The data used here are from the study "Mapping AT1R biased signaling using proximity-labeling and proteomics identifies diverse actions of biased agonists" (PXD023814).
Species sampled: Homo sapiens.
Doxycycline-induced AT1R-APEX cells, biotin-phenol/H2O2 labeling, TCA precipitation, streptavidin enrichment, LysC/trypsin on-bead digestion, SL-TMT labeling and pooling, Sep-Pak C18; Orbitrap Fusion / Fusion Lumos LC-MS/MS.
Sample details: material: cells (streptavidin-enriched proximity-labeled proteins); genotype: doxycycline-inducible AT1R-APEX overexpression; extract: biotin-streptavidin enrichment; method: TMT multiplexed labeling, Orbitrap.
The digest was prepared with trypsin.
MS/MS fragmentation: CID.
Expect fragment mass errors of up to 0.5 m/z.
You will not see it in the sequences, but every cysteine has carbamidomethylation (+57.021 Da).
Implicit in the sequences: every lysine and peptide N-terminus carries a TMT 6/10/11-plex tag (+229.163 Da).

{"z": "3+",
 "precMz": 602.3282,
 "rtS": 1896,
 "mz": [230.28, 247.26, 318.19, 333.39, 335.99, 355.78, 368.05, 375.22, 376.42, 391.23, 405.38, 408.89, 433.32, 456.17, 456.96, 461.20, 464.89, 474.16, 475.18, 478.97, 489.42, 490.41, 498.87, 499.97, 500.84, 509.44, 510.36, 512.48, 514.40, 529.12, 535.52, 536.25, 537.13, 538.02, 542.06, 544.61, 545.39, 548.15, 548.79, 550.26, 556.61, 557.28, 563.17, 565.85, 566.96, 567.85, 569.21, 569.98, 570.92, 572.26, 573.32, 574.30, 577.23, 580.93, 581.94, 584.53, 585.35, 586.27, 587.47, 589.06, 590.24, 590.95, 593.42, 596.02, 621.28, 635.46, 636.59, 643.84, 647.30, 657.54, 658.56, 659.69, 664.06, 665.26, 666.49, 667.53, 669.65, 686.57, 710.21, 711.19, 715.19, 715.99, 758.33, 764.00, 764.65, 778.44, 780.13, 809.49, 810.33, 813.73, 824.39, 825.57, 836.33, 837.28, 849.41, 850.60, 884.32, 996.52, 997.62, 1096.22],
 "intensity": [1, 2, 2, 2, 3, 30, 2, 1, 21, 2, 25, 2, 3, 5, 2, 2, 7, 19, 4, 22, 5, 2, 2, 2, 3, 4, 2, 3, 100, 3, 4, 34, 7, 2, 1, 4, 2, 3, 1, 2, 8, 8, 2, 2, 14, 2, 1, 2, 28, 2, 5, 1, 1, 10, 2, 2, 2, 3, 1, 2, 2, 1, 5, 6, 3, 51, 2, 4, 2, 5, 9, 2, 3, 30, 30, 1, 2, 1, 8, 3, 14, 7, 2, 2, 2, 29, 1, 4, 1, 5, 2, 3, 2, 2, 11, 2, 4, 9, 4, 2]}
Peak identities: 355.78 is b_4^2+, 376.42 is y_1, 405.38 is b_5^2+, 456.17 is b_2-H2O, 474.16 is b_2, 475.18 is b_2 M+1, 478.97 is b_6^2+, 514.40 is b_7^2+, 536.25 is y_2, 537.13 is y_2 M+1, 570.92 is b_8^2+, 573.32 is b_3, 574.30 is b_3 M+1, 635.46 is b_9^2+, 647.30 is y_3-H2O, 665.26 is y_3, 666.49 is y_9^2+, 710.21 is b_4, 711.19 is b_4 M+1, 778.44 is y_4, 809.49 is b_5, 810.33 is b_5 M+1, 849.41 is y_5, 850.60 is y_5 M+1, 996.52 is y_6, 997.62 is y_6 M+1
Ranking:
  EDVHVFALECK (confidence 99%)
PTMs: only the fixed ones; Theoretical neutral mass: 1803.9595 Da; Cleavages seen: 9 of 10